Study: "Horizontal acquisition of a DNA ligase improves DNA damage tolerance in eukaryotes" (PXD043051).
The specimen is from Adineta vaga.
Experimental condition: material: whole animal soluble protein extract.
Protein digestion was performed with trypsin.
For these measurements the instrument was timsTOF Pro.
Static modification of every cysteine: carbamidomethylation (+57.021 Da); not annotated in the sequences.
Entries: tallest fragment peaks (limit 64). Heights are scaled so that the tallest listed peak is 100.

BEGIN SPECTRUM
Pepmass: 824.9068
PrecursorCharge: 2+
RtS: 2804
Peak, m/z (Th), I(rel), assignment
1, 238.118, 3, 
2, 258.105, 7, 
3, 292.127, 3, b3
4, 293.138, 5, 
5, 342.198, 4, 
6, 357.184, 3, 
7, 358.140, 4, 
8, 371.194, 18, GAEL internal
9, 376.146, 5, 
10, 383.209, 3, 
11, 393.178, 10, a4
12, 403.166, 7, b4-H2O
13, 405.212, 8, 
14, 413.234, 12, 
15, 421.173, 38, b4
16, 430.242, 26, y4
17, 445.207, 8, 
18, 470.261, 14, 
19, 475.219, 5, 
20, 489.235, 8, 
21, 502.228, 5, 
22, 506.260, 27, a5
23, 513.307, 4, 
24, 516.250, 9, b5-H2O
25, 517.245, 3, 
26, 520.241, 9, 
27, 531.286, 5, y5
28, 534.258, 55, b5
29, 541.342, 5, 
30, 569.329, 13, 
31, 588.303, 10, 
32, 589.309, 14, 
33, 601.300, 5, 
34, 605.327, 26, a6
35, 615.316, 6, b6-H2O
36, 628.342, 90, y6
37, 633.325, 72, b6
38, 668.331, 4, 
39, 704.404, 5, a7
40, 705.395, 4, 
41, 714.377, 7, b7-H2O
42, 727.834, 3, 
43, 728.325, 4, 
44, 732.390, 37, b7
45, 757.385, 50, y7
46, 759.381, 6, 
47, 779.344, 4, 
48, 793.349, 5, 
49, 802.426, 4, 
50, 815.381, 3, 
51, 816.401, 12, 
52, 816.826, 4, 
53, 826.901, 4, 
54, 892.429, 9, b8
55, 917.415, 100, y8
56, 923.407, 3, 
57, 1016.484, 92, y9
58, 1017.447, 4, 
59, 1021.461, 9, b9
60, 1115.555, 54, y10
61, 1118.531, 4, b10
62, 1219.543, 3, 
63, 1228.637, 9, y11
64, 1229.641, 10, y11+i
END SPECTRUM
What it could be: {"YGAELVVCEPTPASR": 0.99}
Calculated mass: 1647.7927 Da | Backbone bonds with an ion: 9 of 14 | Measured neutral mass: 1647.799 Da | Order not shown by the fragments: Y1-A3, P12-R15